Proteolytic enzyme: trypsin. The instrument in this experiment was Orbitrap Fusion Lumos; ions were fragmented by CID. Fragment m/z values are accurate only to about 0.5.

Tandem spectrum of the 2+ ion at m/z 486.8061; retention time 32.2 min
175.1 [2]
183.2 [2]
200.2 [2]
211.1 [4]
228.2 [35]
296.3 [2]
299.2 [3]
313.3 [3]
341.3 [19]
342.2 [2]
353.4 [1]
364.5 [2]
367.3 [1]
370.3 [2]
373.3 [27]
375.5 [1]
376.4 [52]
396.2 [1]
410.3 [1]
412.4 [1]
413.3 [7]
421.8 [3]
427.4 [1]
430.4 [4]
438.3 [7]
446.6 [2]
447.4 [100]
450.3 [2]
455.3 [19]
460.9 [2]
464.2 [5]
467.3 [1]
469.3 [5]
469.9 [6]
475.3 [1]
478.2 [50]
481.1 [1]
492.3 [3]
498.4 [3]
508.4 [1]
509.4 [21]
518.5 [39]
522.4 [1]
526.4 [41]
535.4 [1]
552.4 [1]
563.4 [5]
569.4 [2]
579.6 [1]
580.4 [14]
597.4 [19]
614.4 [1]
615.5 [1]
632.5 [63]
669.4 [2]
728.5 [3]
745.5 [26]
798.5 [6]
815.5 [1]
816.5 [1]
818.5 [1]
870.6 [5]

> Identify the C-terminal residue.
Lysine (K)

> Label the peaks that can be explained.
y2 (447.4), y4 (632.5), y1 (376.4), precursor-H2O++ (478.2), b5 (526.4), y3 (518.5), b2 (228.2), y5++ (373.3), y5 (745.5), b5-NH3 (509.4), b3 (341.3), b4 (455.3), b6 (597.4), b6-NH3 (580.4), b4-NH3 (438.3), b2-NH3 (211.1), a5 (498.4), a3 (313.3), y5-NH3 (728.5)

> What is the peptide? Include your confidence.
LNINAAK[TMT6plex]
Posterior probability: 0.99

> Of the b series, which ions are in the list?
b2, b3, b4, b5 and b6.

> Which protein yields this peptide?
Adenosine deaminase (ADA, P00813), residues 325 to 331.